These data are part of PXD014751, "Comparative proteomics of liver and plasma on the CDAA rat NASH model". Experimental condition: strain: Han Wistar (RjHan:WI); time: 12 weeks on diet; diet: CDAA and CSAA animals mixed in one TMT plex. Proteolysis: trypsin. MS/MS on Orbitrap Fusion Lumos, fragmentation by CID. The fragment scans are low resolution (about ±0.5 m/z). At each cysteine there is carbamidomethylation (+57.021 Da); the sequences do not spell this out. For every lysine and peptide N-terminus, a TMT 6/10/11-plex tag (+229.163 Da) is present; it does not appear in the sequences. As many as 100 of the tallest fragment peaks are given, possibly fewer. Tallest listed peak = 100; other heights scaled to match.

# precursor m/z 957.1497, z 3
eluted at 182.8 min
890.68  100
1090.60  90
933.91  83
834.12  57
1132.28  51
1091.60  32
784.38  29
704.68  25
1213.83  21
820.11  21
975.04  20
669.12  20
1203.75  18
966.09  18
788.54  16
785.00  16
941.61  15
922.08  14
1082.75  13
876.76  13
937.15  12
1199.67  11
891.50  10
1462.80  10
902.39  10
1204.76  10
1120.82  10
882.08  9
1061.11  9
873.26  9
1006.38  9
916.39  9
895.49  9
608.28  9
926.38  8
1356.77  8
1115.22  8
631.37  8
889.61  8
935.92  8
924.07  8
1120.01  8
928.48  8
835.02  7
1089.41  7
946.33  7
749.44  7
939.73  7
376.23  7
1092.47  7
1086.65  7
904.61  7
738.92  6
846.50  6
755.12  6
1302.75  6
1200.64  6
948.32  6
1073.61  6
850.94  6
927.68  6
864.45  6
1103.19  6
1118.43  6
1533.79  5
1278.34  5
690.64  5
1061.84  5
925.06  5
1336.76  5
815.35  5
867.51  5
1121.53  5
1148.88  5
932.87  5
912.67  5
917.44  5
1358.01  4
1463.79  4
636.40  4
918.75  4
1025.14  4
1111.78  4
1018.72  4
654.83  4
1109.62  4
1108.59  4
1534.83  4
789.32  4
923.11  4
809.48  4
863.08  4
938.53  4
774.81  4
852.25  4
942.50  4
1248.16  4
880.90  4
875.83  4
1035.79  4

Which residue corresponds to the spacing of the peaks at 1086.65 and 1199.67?
It works out to 113.02, which fits leucine or isoleucine (L/I) (residue mass 113.08).

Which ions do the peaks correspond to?
376.23 -> y1 | 631.37 -> b3 | 636.40 -> y3 | 669.12 -> b9++ | 704.68 -> b10++ | 749.44 -> y4 | 784.38 -> b11++ | 834.12 -> b12++ | 846.50 -> y5-H2O | 864.45 -> y5 | 890.68 -> b13++ | 926.38 -> b6 | 1061.11 -> b16++ | 1073.61 -> y7-NH3 | 1086.65 -> b7 | 1090.60 -> y7 | 1091.60 -> y7 isotope | 1199.67 -> b8 | 1200.64 -> b8 isotope | 1203.75 -> y8 | 1204.76 -> y8 isotope | 1302.75 -> y9 | 1336.76 -> b9 | 1462.80 -> y10 | 1463.79 -> y10 isotope | 1533.79 -> y11 | 1534.83 -> y11 isotope

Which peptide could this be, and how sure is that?
WSQPPTCLHACVIPEDIMEK
Posterior probability: 99%
Next best: none

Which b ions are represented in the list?
b3, b6, b7, b8, b9, b10, b11, b12, b13 and b16.